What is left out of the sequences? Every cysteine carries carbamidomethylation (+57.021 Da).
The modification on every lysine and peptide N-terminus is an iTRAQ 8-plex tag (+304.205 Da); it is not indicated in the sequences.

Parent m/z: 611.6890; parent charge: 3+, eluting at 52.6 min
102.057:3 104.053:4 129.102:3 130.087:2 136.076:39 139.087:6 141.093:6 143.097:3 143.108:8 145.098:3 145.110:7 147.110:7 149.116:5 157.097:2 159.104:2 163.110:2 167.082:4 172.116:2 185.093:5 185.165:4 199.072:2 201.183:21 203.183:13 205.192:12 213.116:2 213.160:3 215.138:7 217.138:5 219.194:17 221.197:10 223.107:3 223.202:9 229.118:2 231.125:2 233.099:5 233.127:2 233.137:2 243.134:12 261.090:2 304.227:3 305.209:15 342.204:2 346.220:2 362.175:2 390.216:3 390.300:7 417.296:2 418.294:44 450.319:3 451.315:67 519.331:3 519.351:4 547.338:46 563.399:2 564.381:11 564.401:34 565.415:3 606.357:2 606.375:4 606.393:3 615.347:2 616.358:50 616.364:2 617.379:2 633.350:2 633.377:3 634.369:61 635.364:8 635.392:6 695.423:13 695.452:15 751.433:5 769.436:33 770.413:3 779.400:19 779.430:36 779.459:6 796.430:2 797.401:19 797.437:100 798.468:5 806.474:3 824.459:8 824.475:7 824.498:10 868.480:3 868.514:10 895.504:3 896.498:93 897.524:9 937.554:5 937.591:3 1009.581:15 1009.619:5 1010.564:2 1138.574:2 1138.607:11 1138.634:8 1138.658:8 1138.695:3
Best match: IESYVIEMLK (prob. 0.99)
Mods: only the fixed ones
Calculated monoisotopic mass: 1832.0579 Da
Intensity explained: 65%
Bonds covered: 9 of 9
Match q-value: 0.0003
Organism: Felis catus
Measured neutral mass: 1832.045 Da
Residues whose order the peaks leave open: none
What each peak is: {"104.053": "Imm-M", "136.076": "Imm-Y", "185.165": "int(VI-CO)", "213.160": "int(VI)", "215.138": "int(IE-CO)", "243.134": "int(IE)", "261.090": "int(EM)", "305.209": "tag ion", "390.300": "a1", "418.294": "b1", "451.315": "y1", "519.351": "a2", "547.338": "b2", "564.401": "y2", "606.375": "a3", "616.358": "b3-H2O", "634.369": "b3", "635.364": "y8-NH3++", "695.452": "y3", "769.436": "a4", "779.430": "b4-H2O", "797.437": "b4", "806.474": "y4-H2O", "824.475": "y4", "896.498": "b5", "937.554": "y5", "1009.581": "b6", "1138.634": "b7"}

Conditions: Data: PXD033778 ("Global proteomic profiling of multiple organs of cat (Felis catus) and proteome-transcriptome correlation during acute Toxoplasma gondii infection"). In terms of species, the sample is from Felis catus. Sample conditions: time: 7 days post-infection. Proteins were cut into peptides with trypsin. The instrument used was TripleTOF 5600.